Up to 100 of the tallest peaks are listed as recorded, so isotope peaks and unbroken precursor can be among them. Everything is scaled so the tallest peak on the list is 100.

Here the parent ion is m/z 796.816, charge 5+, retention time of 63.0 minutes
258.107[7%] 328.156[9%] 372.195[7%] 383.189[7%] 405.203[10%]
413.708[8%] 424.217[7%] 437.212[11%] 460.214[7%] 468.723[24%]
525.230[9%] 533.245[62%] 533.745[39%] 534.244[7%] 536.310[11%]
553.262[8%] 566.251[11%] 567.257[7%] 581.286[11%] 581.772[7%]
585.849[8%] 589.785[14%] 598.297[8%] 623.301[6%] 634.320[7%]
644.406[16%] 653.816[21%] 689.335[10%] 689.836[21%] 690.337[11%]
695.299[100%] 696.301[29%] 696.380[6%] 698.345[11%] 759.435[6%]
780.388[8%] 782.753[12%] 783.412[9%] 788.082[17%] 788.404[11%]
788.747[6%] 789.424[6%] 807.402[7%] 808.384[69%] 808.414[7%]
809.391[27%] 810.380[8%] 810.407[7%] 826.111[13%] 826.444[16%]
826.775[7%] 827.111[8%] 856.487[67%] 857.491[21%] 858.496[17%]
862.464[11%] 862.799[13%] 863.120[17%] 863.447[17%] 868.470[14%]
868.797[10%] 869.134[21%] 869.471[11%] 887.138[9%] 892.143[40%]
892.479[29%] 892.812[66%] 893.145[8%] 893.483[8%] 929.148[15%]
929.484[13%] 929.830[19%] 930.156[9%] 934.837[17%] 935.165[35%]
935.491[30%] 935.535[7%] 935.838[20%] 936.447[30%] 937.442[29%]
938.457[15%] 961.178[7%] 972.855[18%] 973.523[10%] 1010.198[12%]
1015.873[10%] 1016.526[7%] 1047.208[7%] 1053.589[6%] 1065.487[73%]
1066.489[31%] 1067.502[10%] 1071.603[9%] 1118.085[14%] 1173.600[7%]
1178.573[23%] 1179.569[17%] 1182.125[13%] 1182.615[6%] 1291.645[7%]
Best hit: [+57.0215]-LHEEEIQELQAQIQEQHVQIDVDVSKPDLTAALR, 65%; else LH[+57.0215]EEEIQELQAQIQEQHVQIDVDVSKPDLTAALR, 10%
Labelled peaks (best match): 695.299: b_5, 1065.487: b_8, 808.384: b_6, 856.487: y_8, 892.812: y_24+++ iso2, 533.245: b_8++, 892.143: y_24+++, 533.745: b_8++ iso1, 935.165: y_25+++ iso1, 1066.489: b_8 iso1, 935.491: y_25+++ iso2, 936.447: b_7, 892.479: y_24+++ iso1, 696.301: b_5 iso1, 937.442: b_7 iso1, 809.391: b_6 iso1, 468.723: b_7++, 1178.573: b_9, 653.816: b_10++, 869.134: y_23+++ iso2, 857.491: y_8 iso1, 934.837: y_25+++, 788.082: y_21+++, 858.496: y_8 iso2, 1179.569: b_9 iso1, 644.406: y_6, 938.457: b_15++, 868.470: y_23+++, 589.785: b_9++, 566.251: b_4, 581.286: b_9-NH3++, 437.212: b_3, 862.464: y_16-NH3++, 536.310: y_10++, 869.471: y_23+++ iso3, 689.335: b_11++, 868.797: y_23+++ iso1, 1071.603: y_10, 780.388: a_6, 893.145: y_24+++ iso3, 585.849: y_11++, 567.257: b_4 iso1, 534.244: b_8++ iso2, 258.107: QE internal, 460.214: b_7-NH3++, 759.435: y_7

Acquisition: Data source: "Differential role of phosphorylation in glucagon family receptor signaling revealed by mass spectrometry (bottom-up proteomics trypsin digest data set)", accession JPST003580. The specimen is from Homo sapiens. Sample details: strain: FreeStyle 293-F; material: cells; treatment: biotinylated GCGR antagonist; dose: 1 µM; time: 10 min. The digest was prepared with trypsin.